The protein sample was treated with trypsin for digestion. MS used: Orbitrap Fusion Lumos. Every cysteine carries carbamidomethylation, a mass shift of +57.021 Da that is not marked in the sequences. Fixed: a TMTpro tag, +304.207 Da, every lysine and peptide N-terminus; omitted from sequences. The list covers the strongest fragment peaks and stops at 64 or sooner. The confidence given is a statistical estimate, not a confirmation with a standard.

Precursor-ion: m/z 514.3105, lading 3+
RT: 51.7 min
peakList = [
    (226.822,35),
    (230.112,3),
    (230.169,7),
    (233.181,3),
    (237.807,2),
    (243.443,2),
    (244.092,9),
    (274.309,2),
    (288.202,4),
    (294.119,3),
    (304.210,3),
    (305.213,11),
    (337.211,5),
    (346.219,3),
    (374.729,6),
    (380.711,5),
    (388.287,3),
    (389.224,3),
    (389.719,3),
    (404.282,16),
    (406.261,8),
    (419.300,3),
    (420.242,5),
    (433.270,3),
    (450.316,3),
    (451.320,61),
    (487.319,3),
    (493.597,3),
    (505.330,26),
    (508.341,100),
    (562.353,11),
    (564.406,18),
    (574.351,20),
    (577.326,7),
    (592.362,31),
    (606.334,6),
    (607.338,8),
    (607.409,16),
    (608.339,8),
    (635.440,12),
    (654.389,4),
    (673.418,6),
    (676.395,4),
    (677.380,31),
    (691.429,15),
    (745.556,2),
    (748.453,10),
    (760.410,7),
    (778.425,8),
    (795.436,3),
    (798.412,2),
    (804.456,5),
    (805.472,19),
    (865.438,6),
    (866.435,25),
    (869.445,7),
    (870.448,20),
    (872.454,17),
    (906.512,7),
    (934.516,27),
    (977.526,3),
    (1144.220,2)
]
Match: TVSVGGEVGK, 0.99
Monoisotopic mass: 1539.9118 Da | Precursor error: -1.3 ppm | Bond coverage: 9 of 9 | Measured neutral mass: 1539.910 Da | Residues the ladder does not order: none
Annotated peaks:
internal GGE 244.092
y3²⁺ 304.210
intact tag 305.213
b1 406.261
y1 451.320
b2-H2O 487.319
b2 505.330
y2 508.341
b3-H2O 574.351
b3 592.362
y3 607.409
b4-H2O 673.418
b4 691.429
b5 748.453
b6 805.472
b7 934.516